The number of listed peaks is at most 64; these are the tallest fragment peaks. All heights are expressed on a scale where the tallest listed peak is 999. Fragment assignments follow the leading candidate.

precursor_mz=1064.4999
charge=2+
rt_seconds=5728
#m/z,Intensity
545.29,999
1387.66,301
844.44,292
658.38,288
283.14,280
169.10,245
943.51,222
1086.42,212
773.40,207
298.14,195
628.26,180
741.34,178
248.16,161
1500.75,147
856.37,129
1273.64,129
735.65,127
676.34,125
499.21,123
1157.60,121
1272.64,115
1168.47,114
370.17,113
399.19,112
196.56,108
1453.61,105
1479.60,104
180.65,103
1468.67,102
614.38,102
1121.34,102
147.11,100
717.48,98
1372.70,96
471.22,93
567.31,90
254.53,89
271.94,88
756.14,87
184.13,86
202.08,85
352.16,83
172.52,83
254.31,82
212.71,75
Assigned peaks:
147.11  y1
169.10  b2
202.08  NS internal
248.16  y2
283.14  b3
298.14  PAE internal
352.16  b4-H2O
370.17  b4
399.19  PAET internal
471.22  a5
499.21  b5
545.29  y5
628.26  b6
658.38  y6
741.34  b7
773.40  y7
844.44  y8
856.37  b8
943.51  y9
1086.42  b10
1157.60  y11
1168.47  b11-NH3
1272.64  y12
1273.64  y12 13C
1387.66  y13
1500.75  y14
Peptide: PANSEELDDDVVADLPAETK
Confidence in the match: almost certain
Modified residues: none | Elemental formula: C89H142N22O38 | Theoretical neutral mass: 2126.9855 Da | Precursor mass error: -0.1 ppm | Share of listed intensity explained: 74% | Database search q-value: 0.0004

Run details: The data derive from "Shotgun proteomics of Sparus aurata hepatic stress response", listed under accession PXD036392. The sample was prepared from Sparus aurata. Conditions of this sample: material: liver; trial: overcrowding; time: 54 days. Peptides were generated by digestion with trypsin. Data were collected on Q Exactive.